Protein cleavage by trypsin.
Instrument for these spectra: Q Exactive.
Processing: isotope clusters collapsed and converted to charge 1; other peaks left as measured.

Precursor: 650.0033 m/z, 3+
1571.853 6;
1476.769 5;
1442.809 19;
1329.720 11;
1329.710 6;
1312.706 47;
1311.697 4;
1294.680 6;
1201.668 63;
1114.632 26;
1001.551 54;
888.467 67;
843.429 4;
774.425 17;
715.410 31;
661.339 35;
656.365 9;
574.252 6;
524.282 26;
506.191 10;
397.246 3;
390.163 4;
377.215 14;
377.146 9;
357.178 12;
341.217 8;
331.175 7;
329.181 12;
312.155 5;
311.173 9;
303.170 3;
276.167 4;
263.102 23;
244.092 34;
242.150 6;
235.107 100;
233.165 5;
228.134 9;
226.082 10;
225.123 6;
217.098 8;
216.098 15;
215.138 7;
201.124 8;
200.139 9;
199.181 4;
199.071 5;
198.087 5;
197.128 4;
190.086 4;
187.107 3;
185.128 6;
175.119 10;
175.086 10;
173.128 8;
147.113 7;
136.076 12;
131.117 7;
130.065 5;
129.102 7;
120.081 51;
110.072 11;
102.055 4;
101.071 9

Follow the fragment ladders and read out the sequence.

At charge 3+, a precursor m/z of 650.0033 gives a neutral mass of 1946.988 Da.

Here is the y series, read from the C-terminus and starting from water plus a proton (19.018):
y1 175.119: +156.101 = R
y2 276.167: +101.048 = T
y3 377.215: +101.048 = T
y4 524.282: +147.067 = F
y5 661.339: +137.057 = H
y6 774.425: +113.086 = L/I
y7 888.467: +114.042 = N
y8 1001.551: +113.084 = L/I
y9 1114.632: +113.081 = L/I
y10 1201.668: +87.036 = S
y11 1329.720: +128.052 = Q
y12 1442.809: +113.089 = L/I
y13 1571.853: +129.044 = E
Intact peptide (MH+) less the final y ion: 376.14 = residues left unassigned

Here is the b series, read from the N-terminus and starting from a proton (1.007):
b2 263.102: +262.095 = a gap (could be D + F, or M + M, in either order)
b3 377.146: +114.044 = N
b4 506.191: +129.045 = E

That gives (262.095 Da)NELQSLLNLHFTTR; these steps do not settle the rest. L stands for leucine or isoleucine, which have the same mass.

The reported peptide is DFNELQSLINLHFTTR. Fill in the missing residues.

- DF: calculated 262.095, observed 262.095
Total: 1946.985 Da calculated, 1946.988 Da from the precursor.

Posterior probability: 0.99
Fragment matches: immonium Q (101.071), immonium E (102.055), immonium H (110.072), immonium F (120.081), internal SL-CO (173.128), y1 (175.119), internal QS-H2O (198.087), internal IN-CO (200.139), internal SL (201.124), internal QS (216.098), internal NE-H2O (226.082), internal IN (228.134), a2 (235.107), internal LQ (242.150), internal NE (244.092), b2 (263.102), y2 (276.167), internal LQS-H2O (311.173), internal LQS (329.181), y5 2+ (331.175), internal LIN (341.217), internal NEL (357.178), b3 (377.146), y3 (377.215), b4 (506.191), y4 (524.282), y11-H2O 2+ (656.365), y5 (661.339), y6 (774.425), y7 (888.467), y8 (1001.551), y9 (1114.632), y10 (1201.668), y11-NH3 (1312.706), y11 (1329.720), y12 (1442.809), y13 (1571.853)